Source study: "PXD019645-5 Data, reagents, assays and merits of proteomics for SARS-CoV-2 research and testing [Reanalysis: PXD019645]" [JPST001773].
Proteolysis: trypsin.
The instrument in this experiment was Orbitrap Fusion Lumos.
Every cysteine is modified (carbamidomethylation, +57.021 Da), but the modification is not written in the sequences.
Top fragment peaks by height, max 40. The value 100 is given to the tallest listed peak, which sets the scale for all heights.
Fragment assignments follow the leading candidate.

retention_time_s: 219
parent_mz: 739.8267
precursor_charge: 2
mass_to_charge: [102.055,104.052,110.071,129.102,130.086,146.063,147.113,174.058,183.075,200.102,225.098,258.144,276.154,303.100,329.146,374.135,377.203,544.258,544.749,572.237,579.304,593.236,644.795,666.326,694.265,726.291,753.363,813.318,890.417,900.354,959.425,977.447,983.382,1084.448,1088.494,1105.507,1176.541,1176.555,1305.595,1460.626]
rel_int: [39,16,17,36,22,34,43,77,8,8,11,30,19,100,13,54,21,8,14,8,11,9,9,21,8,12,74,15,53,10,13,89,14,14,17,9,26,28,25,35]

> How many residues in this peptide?
A total of 13 residues.

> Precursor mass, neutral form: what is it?
1477.639 Da; that is (m/z − 1.00728) times 2.

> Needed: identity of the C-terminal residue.
K = lysine.

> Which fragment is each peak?
- 147.113: y1 +K
- 276.154: y2 +E
- 377.203: y3 +T
- 579.304: y5 +TT
- 666.326: y6 +S
- 753.363: y7 +S
- 890.417: y8 +H
- 977.447: y9 +S
- 1105.507: y10 +Q
- 1176.555: y11 +A
- 1305.595: y12 +E
- 174.058: b1 +[Acetyl]-M
- 303.100: b2 +E
- 374.135: b3 +A
- 726.291: b6 +QSH
- 813.318: b7 +S
- 900.354: b8 +S
- 129.102: y1-H2O
- 130.086: y1-NH3
- 258.144: y2-H2O
- 959.425: y9-H2O
- 1088.494: y10-NH3
- 544.258: y10-H2O^2
- 544.749: y10-NH3^2
- 644.795: y12-NH3^2
- 983.382: b9-H2O
- 1084.448: b10-H2O
- 593.236: b11-H2O^2
- 146.063: a1
- 200.102: AQ internal
- 225.098: SH internal
- 329.146: EAQ internal
- 102.055: imm. E
- 104.052: imm. M
- 110.071: imm. H

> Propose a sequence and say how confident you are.
[Acetyl]-MEAQSHSSTTTEK 0.99